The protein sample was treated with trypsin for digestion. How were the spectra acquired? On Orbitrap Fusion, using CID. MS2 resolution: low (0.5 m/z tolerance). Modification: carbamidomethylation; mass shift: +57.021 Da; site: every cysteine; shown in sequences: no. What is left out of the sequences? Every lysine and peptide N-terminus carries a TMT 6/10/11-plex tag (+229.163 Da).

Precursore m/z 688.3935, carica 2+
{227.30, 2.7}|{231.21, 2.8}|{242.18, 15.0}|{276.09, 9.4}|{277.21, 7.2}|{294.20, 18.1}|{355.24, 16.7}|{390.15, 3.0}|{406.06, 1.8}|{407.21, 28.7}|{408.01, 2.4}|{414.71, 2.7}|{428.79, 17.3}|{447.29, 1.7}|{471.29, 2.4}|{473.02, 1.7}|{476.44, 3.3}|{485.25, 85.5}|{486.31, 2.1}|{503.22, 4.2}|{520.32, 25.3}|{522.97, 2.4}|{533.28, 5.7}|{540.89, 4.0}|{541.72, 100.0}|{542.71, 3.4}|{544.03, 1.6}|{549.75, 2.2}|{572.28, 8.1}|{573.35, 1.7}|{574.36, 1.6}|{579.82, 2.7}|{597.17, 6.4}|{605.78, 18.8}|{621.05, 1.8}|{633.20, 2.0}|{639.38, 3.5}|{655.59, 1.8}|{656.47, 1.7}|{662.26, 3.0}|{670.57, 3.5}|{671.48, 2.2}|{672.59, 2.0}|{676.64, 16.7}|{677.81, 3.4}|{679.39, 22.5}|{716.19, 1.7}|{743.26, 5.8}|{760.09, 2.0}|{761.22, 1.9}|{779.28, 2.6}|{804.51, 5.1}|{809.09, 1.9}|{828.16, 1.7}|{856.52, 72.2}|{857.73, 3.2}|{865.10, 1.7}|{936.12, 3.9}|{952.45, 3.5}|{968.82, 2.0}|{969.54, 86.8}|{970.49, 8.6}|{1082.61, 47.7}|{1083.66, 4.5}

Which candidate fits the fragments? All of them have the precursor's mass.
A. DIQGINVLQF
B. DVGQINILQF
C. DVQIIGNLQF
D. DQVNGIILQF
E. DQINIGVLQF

The answer is D, DQVNGIILQF. Count the b and y ions that match: 4 for A, 6 for B, 6 for C, 11 for D and 6 for E.

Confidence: confident
Assigned peaks: 969.54 b7 | 856.52 b6 | 1082.61 b8 | 407.21 y3 | 520.32 y4 | 679.39 p-H2O++ | 294.20 y2 | 276.09 y2-H2O | 970.49 b7 iso1 | 572.28 b3 | 743.26 b5 | 804.51 y7 | 1083.66 b8 iso1 | 503.22 y4-NH3 | 952.45 b7-NH3 | 390.15 y3-NH3 | 573.35 b3 iso1